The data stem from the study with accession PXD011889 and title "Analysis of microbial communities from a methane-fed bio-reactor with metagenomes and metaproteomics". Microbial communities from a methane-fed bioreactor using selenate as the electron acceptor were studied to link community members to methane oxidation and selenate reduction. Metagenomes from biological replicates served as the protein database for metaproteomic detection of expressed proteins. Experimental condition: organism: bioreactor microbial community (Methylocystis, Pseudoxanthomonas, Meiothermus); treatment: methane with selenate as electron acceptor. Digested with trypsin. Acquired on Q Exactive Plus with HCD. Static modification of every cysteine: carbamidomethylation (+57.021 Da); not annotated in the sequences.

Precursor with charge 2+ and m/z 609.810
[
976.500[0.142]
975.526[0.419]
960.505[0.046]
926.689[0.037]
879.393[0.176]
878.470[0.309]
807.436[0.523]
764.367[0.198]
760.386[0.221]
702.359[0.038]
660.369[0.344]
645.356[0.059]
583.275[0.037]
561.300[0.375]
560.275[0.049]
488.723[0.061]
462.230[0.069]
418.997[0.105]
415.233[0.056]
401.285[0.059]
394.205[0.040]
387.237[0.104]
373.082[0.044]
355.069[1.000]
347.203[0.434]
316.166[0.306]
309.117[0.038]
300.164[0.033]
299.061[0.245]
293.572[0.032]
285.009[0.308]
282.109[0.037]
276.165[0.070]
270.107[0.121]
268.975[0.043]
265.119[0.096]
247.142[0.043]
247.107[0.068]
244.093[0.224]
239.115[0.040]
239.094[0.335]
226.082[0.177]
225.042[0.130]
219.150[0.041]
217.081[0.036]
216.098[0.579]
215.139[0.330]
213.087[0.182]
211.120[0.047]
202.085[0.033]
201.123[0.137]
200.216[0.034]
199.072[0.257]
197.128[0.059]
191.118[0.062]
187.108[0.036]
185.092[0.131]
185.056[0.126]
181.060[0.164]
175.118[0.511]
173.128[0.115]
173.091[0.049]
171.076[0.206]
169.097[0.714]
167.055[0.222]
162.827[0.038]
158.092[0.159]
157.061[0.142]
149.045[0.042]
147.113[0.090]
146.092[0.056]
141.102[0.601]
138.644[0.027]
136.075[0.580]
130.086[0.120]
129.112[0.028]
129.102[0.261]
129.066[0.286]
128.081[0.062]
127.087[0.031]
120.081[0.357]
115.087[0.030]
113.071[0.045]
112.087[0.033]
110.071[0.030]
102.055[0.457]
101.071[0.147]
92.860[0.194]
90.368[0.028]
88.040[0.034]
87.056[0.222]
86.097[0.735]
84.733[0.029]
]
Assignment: NEPAFVVDTAR (confidence 99%)
Theoretical neutral mass: 1217.6041 Da
Observed mass: 1217.605 Da
Residues whose order the peaks leave open: N1-E2, T9-A10
Labelled peaks: 216.098: a2, 807.436: y7, 175.118: y1, 102.055: immonium E, 347.203: y3, 975.526: y9, 561.300: y5, 120.081: immonium F, 660.369: y6, 878.470: y8, 316.166: int(PAF), 244.093: b2, 87.056: a1, 226.082: b2-H2O, 158.092: y1-NH3, 462.230: y4, 415.233: int(PAFV), 88.040: immonium D, 112.087: immonium R-NH3, 129.112: immonium R